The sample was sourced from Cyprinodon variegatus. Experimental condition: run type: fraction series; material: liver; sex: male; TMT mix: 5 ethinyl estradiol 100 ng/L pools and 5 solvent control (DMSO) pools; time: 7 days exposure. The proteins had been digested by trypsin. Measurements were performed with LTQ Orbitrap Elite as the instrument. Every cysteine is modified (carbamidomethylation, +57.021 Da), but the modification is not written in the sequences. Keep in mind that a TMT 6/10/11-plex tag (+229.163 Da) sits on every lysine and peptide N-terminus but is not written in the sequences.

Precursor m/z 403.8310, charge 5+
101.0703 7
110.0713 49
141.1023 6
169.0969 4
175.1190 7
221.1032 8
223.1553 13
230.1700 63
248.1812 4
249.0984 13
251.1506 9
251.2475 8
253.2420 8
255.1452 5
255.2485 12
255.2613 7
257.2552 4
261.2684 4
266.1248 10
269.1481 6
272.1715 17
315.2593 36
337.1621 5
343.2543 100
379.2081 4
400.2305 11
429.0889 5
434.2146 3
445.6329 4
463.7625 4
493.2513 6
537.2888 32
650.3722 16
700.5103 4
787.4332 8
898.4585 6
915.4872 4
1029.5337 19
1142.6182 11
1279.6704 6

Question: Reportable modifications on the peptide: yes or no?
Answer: No modification to report.

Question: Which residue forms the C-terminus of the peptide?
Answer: R (arginine).

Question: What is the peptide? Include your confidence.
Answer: LPPAQHINQHIHQPR (near certain)

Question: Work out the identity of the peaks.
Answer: 175.1190 (y1), 272.1715 (y2), 400.2305 (y3), 537.2888 (y4), 269.1481 (y4^2+), 650.3722 (y5), 787.4332 (y6), 915.4872 (y7), 1029.5337 (y8), 1142.6182 (y9), 1279.6704 (y10), 343.2543 (b1), 255.1452 (y2-NH3), 898.4585 (y7-NH3), 315.2593 (a1), 141.1023 (int. PA-CO), 169.0969 (int. PA), 223.1553 (int. HI-CO), 251.1506 (int. HI), 266.1248 (int. QH), 337.1621 (int. AQH), 379.2081 (int. QHI), 434.2146 (int. PAQH), 493.2513 (int. QHIN), 101.0703 (immonium Q), 110.0713 (immonium H), 230.1700 (whole tag)